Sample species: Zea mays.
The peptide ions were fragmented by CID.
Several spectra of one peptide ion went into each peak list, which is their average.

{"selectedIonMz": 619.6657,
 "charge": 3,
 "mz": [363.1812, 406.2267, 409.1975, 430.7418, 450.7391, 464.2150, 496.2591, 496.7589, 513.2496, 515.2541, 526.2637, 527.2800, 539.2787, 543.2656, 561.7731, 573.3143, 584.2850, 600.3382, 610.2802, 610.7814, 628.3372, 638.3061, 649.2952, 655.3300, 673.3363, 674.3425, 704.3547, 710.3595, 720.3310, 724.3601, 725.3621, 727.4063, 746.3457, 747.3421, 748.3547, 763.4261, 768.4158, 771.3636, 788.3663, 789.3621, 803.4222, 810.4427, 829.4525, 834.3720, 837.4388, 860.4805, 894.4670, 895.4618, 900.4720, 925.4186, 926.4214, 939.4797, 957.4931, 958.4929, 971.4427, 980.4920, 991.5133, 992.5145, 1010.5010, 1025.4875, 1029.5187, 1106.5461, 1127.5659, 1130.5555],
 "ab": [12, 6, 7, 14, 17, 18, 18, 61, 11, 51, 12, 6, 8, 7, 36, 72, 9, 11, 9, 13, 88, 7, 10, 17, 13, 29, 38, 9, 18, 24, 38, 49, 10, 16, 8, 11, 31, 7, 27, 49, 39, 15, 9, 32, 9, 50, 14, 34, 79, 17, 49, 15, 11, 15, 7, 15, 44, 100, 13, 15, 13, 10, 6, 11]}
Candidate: HTIYIVTEPVMPLSEK
Est. probability: 99%
Modifications: none
Elemental formula: C85H137N19O25S
Share of listed intensity explained: 34%
Residues whose order the peaks leave open: H1-Y4, P12-L13, S14-K16
Ions assigned: y3 = 363.1812, y5 = 573.3143, y6 = 704.3547, y7 = 803.4222, y8 = 900.4720, y8^2+ = 450.7391, y9 = 1029.5187, y10 = 1130.5555, b4 = 515.2541, b5 = 628.3372, b6 = 727.4063, b8 = 957.4931, b7-18 = 810.4427, b8-18 = 939.4797, a5 = 600.3382